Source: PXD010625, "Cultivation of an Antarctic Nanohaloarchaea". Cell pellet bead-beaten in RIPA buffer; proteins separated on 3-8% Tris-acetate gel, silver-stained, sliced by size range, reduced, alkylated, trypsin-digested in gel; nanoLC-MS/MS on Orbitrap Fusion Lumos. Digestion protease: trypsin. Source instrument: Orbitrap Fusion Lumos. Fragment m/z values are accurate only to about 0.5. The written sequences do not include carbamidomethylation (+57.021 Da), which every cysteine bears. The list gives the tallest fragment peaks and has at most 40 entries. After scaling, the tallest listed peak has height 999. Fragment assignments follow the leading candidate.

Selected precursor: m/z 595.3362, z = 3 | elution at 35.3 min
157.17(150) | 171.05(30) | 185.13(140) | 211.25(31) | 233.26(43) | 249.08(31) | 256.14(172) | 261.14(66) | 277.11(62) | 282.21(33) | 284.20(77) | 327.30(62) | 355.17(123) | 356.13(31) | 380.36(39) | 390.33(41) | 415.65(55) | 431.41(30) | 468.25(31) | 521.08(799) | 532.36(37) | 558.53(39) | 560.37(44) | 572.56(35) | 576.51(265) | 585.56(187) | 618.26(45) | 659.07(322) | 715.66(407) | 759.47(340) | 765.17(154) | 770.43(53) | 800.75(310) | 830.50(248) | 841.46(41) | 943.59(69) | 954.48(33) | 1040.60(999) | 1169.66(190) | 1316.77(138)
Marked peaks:
759.47,y6
380.36,y6²⁺
830.50,y7
943.59,y8
1040.60,y9
521.08,y9²⁺
1169.66,y10
585.56,y10²⁺
1316.77,y11
659.07,y11²⁺
715.66,y12²⁺
765.17,y13²⁺
800.75,y14²⁺
185.13,b2
256.14,b3
355.17,b4
468.25,b5
841.46,b8
954.48,b9
576.51,y10-H2O²⁺
327.30,a4
157.17,a2 or y1-H2O
356.13,b4 M+1
Possible identities:
- AIAVLFEPIAPEKTER (near certain, 99%)
Modifications: none; Molecular formula: C82H134N20O24; Calculated monoisotopic mass: 1782.9880 Da; Matched intensity: 87%; Bond coverage: 9 of 15; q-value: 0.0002; Neutral mass: 1782.987 Da; Residues the ladder does not order: A1-I2, P11-R16